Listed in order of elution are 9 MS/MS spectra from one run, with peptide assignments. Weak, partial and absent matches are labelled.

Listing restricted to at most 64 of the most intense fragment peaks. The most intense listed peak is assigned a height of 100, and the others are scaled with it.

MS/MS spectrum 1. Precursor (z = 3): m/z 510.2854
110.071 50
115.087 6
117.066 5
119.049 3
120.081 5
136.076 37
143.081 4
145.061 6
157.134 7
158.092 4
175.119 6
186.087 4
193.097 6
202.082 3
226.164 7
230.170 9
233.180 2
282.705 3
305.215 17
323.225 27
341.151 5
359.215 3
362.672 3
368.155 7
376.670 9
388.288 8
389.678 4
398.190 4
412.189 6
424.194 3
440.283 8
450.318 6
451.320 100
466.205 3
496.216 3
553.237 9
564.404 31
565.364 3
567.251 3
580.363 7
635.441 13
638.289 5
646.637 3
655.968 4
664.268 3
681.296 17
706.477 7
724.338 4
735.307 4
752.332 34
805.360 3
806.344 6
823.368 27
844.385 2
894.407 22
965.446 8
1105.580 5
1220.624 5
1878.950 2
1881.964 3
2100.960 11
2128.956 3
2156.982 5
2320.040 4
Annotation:
451.320  y1
110.071  imm(H)
752.332  b7
564.404  y2
823.368  b8
894.407  b9
681.296  b6
305.215  tag ion
635.441  y3
553.237  b5
376.670  b7^2
965.446  b10
368.155  b7-NH3^2
706.477  y4
226.164  y1^2
806.344  b8-NH3
115.087  int AA-CO
412.189  b8^2
341.151  b6^2
724.338  a7
186.087  b2
735.307  b7-NH3
143.081  int AA
158.092  a2
805.360  b8-H2O
664.268  b6-NH3
282.705  y2^2
496.216  int THEQ
424.194  b4
466.205  int HEQA
Peptide candidates:
#1 NATHEQAAAALK[+304.2071] (0.99)
Protein: Disks large homolog 3 (Dlg3, Q62936)
Residues: 460-471
Neutral mass: 1527.834 Da

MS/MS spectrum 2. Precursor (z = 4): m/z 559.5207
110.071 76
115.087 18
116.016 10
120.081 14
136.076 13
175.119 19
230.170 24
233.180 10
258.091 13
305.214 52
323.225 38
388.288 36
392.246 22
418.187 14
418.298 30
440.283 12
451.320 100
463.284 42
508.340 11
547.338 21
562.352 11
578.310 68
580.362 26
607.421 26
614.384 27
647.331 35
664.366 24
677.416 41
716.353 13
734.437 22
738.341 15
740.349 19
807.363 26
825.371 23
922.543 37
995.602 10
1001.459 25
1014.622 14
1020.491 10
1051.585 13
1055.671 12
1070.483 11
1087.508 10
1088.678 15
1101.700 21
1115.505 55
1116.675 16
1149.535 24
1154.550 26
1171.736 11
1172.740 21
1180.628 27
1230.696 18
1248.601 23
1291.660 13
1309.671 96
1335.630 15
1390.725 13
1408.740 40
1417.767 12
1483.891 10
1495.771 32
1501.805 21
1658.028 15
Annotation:
451.320  y1
1115.505  b10
305.214  tag ion
677.416  y3
580.362  y2
1001.459  b9
734.437  y4
740.349  b6
120.081  imm(F)
418.187  b3
562.352  y2-H2O
1087.508  a10
Peptide candidates:
#1 TC[+57.0215]RPPQFGGNPC[+57.0215]EGPEK[+304.2071] (0.99)
Protein: Adhesion G protein-coupled receptor B1 (Adgrb1, C0HL12)
Residues: 431-447
Neutral mass: 2234.054 Da

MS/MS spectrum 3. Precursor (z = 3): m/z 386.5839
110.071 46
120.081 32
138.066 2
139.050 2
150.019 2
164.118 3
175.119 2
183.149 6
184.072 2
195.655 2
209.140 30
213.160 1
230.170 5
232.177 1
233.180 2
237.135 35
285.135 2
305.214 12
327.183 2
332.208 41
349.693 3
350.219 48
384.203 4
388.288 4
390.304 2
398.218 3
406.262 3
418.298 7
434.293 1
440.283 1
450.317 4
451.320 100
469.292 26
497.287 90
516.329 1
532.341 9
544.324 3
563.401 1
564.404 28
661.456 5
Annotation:
451.320  y1
497.287  b4
350.219  b3
110.071  imm(H)
332.208  b3-H2O
237.135  b2
120.081  imm(F)
209.140  a2
564.404  y2
469.292  a4
305.214  tag ion
661.456  y3
213.160  int VL
434.293  y1-NH3
Peptide candidates:
#1 HVLFPLK[+304.2071] (0.98)
Protein: Tyrosine--tRNA ligase, cytoplasmic (Yars1, Q4KM49)
Residues: 266-272
Neutral mass: 1156.730 Da

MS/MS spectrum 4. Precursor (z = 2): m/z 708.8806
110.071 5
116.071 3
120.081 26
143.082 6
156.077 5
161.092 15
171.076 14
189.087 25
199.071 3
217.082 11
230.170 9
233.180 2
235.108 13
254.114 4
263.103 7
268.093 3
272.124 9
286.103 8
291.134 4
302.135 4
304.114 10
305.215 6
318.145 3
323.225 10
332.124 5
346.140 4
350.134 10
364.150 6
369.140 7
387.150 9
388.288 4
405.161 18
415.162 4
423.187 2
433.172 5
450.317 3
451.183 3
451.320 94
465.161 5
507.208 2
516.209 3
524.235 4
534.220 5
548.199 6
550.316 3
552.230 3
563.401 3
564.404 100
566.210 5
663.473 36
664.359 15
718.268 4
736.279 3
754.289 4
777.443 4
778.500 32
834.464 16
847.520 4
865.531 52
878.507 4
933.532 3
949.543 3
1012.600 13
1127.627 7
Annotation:
564.404  y2
451.320  y1
865.531  y5
663.473  y3
778.500  y4
120.081  imm(F)
189.087  b2
405.161  b4
161.092  a2
171.076  b2-H2O
1012.600  y6
235.108  int FS
217.082  int TD
304.114  int STD
350.134  int DFS
387.150  b4-H2O
272.124  b3-H2O
286.103  int STD-H2O
1127.627  y7
263.103  int DF
364.150  int TDF
305.215  tag ion
465.161  int DFSD
332.124  int DFS-H2O
534.220  b5-H2O
754.289  b7
847.520  y5-H2O
302.135  int SDV
346.140  int TDF-H2O
524.235  a5
451.183  int STDF
736.279  b7-H2O
552.230  b5
199.071  int TD-H2O
Peptide candidates:
#1 TSTDFSDVIK[+304.2071] (0.99)
Neutral mass: 1415.747 Da

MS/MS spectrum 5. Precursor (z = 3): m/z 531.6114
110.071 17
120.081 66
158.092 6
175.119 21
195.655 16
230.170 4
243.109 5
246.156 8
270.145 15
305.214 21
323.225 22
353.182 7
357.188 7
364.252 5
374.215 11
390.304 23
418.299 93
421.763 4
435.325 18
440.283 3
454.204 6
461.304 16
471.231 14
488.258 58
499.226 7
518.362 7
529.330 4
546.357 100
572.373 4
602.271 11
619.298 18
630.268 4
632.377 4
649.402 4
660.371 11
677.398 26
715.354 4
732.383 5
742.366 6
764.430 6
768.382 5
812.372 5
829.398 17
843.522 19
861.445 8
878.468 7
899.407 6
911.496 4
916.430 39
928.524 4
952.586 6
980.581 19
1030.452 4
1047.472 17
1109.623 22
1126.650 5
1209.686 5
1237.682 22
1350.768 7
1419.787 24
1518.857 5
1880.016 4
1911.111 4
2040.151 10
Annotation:
546.357  b2
418.299  b1
488.258  y4
916.430  y8
677.398  b3
390.304  a1
175.119  y1
305.214  tag ion
619.298  y5
1047.472  y9
829.398  y7
471.231  y4-NH3
374.215  y3
660.371  b3-NH3
602.271  y5-NH3
861.445  b5
246.156  y2
518.362  a2
357.188  y3-NH3
764.430  b4
158.092  y1-NH3
899.407  y8-NH3
243.109  int NQ
732.383  y6
812.372  y7-NH3
649.402  a3
1030.452  y9-NH3
529.330  b2-NH3
715.354  y6-NH3
Peptide candidates:
#1 [+304.2071]-IQMSN[-17.0265]LMNQAR (0.75)
Neutral mass: 1591.812 Da

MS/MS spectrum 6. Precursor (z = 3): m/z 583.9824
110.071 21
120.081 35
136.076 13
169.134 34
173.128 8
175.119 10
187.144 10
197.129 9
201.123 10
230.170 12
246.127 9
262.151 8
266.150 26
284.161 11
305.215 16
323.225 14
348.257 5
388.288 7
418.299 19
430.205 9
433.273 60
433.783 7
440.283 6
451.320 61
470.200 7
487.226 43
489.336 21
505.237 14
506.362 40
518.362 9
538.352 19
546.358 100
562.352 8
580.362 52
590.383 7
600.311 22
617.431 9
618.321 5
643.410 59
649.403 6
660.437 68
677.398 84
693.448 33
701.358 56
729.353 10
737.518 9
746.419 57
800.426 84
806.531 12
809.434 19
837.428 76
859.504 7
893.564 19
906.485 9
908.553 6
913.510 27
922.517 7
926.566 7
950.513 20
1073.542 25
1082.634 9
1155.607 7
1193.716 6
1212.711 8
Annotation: -
Peptide candidates: unassigned
Neutral mass: 1748.925 Da

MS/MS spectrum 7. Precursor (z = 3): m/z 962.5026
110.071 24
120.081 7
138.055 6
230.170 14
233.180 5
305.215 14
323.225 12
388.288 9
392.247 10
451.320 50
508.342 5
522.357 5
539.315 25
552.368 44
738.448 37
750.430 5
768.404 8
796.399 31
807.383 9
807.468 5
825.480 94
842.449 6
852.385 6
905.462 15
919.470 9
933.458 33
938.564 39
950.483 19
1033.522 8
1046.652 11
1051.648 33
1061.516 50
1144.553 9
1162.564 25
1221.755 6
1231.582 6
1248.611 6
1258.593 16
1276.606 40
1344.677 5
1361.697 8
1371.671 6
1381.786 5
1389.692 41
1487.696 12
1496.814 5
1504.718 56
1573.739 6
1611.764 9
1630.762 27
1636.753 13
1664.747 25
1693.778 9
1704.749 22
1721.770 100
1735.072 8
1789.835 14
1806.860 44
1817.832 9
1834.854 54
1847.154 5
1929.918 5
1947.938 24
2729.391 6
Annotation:
1721.770  b12
825.480  y4
1504.718  b10
1834.854  b13
1061.516  b6
451.320  y1
552.368  y2
1806.860  a13
1389.692  b9
1276.606  b8
938.564  y5
738.448  y3
933.458  b5
1051.648  y6
796.399  b4
1664.747  b11
1162.564  b7
539.315  b2
1947.938  b14
110.071  imm(H)
1704.749  b12-NH3
1258.593  b8-H2O
905.462  a5
305.215  tag ion
1636.753  a11
1487.696  b10-NH3
392.247  b1
1817.832  b13-NH3
1144.553  b7-H2O
1693.778  a12
768.404  a4
1361.697  a9
1033.522  a6
120.081  imm(F)
1221.755  y8
1248.611  a8
1371.671  b9-H2O
852.385  b12-H2O^2
1929.918  b14-H2O
1496.814  y10
1381.786  y9
807.468  y4-H2O
Peptide candidates:
#1 [+304.2071]-SFPC[+57.0215]HQTNLDC[+57.0215]GILISWTK[+304.2071] (0.99)
Protein: Hexokinase-1 (Hk1, P05708)
Residues: 603-621
Neutral mass: 2884.486 Da

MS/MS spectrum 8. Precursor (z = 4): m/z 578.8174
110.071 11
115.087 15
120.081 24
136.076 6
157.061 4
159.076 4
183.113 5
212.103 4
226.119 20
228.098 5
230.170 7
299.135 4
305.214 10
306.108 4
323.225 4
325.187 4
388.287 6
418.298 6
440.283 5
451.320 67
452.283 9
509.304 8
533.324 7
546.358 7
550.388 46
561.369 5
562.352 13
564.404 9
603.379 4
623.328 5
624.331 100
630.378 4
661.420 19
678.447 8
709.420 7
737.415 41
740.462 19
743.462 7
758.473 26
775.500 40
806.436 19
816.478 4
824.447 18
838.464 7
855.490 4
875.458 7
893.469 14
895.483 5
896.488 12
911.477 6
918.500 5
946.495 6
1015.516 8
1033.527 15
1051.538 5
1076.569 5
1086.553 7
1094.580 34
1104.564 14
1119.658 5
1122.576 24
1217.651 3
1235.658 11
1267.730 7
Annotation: -
Peptide candidates: no reliable match
Neutral mass: 2311.240 Da

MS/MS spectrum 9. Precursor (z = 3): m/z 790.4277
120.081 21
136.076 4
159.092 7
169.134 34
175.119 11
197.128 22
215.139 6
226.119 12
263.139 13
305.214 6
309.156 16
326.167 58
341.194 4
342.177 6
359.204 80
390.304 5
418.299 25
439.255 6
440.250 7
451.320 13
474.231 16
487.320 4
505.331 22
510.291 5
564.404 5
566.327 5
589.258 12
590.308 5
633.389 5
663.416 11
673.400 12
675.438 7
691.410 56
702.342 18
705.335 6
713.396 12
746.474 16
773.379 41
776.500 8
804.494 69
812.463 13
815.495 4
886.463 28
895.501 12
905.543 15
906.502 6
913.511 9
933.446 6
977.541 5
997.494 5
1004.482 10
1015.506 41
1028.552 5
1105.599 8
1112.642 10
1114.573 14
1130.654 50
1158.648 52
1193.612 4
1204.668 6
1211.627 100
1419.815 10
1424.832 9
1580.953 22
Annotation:
1211.627  y11
359.204  y3
804.494  b4
691.410  b3
1158.648  b8
1130.654  a8
1015.506  y9
773.379  y7
169.134  int VP-CO
886.463  y8
418.299  b1
505.331  b2
197.128  int VP
702.342  y6
474.231  y4
905.543  b5
1114.573  y10
673.400  b3-H2O
589.258  y5
175.119  y1
663.416  a3
776.500  a4
159.092  imm(W)
305.214  tag ion
342.177  y3-NH3
439.255  int PVEI
215.139  int LT
390.304  a1
997.494  y9-H2O
510.291  int PVEIA
487.320  b2-H2O
1193.612  y11-H2O
341.194  y3-H2O
Peptide candidates:
#1 [+304.2071]-ISWLTN[-17.0265]GVPVEIALDDPSR (0.65)
Neutral mass: 2368.261 Da

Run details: The sample originates from Rattus norvegicus. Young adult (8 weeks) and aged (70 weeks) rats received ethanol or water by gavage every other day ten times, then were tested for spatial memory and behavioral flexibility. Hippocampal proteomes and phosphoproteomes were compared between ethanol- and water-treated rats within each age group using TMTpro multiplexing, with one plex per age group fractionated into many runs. Conditions of this sample: material: hippocampus; time: young adult (8 weeks old at start); tmt mix: ethanol gavage and water gavage rats; fraction: 13. Proteolysis was carried out with trypsin. For these measurements the instrument was Q Exactive HF.